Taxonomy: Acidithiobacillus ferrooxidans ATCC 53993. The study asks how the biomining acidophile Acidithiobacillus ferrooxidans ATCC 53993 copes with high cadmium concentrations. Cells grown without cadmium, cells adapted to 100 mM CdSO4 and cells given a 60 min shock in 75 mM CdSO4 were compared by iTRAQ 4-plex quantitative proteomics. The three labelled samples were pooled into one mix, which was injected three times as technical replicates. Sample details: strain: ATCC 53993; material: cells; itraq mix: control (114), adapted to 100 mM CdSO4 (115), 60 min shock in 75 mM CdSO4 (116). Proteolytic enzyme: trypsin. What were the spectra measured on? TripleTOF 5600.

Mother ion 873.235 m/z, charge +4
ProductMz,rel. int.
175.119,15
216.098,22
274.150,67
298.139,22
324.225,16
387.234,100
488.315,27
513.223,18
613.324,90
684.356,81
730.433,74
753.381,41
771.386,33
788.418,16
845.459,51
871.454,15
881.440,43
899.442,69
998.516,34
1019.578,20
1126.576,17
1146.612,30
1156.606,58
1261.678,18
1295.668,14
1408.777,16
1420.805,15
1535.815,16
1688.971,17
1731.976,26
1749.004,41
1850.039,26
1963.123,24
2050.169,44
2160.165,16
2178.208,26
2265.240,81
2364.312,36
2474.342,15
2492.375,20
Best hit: (+144.10)-EIPEASQVQVSQSLTPLLIRPVDDLELTVR (confident)
Mods: an iTRAQ 4-plex tag on the N-terminus; Cleavages seen: 19 of 29; Protein: DNA-directed RNA polymerase subunit alpha (rpoA, A0A2W1K6M9); Protein positions: 234-263; Organism: Acidithiobacillus ferrooxidans
Peaks accounted for:
ion	m/z
y1+	175.119
b1+	274.150
int PLL	324.225
b2+	387.234
y4+	488.315
int PEASQ	513.223
b4+	613.324
b5+	684.356
y6+	730.433
b6-H2O+	753.381
b6+	771.386
y7+	845.459
a7+	871.454
b7-H2O+	881.440
b7+	899.442
b8+	998.516
b9+	1126.576
y10+	1156.606
b11-NH3+	1295.668
y12-NH3+	1408.777
y15-NH3+	1731.976
y15+	1749.004
y16+	1850.039
y17+	1963.123
y18+	2050.169
b19-H2O+	2160.165
b19+	2178.208
y20+	2265.240
y21+	2364.312
y22-H2O+	2474.342
y22+	2492.375